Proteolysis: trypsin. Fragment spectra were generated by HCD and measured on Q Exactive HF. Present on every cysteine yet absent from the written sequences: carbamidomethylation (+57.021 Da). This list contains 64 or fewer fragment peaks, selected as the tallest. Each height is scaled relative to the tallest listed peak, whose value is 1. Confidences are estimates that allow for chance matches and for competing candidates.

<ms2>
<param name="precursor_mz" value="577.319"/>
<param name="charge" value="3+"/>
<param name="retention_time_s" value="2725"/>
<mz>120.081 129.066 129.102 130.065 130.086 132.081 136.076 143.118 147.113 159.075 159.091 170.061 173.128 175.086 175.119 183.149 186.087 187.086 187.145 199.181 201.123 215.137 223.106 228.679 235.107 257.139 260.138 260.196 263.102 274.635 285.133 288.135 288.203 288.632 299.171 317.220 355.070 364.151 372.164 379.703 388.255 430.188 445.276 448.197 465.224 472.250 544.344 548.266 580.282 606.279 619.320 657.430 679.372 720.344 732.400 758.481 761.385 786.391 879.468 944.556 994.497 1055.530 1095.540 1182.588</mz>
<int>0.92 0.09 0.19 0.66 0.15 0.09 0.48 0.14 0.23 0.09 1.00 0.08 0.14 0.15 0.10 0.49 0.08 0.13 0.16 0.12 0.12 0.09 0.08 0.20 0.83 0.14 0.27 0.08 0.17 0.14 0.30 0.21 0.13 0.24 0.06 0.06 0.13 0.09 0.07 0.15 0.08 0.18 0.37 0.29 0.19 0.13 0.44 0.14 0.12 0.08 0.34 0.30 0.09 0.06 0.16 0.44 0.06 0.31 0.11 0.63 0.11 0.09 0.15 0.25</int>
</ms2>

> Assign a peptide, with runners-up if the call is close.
{"HFYQPIWTLVGAGIK": "almost certain, 99%"}

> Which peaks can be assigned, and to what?
- immonium F, 120.08
- GA internal, 129.07
- y1-H2O, 129.10
- y1-NH3, 130.09
- immonium Y, 136.08
- y1, 147.11
- immonium W, 159.09
- GAG internal, 186.09
- TL-CO internal, 187.15
- TL internal, 215.14
- a2, 257.14
- WT-CO internal, 260.14
- y2, 260.20
- b2, 285.13
- WT internal, 288.14
- b4 2+, 288.63
- GAGI internal, 299.17
- y3, 317.22
- y4, 388.26
- b3-H2O, 430.19
- y5, 445.28
- b3, 448.20
- y6, 544.34
- y7, 657.43
- y8, 758.48
- b6, 786.39
- y9, 944.56

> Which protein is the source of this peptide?
Sulfide:quinone oxidoreductase, mitochondrial (SQOR, F1SN58), residues 80 to 94 (shared; other genes: 8).

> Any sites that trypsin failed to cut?
No, none.

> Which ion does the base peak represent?
m/z 159.091 is identified as immonium W, representing the immonium ion of tryptophan.

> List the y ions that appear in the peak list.
y1, y2, y3, y4, y5, y6, y7, y8 and y9.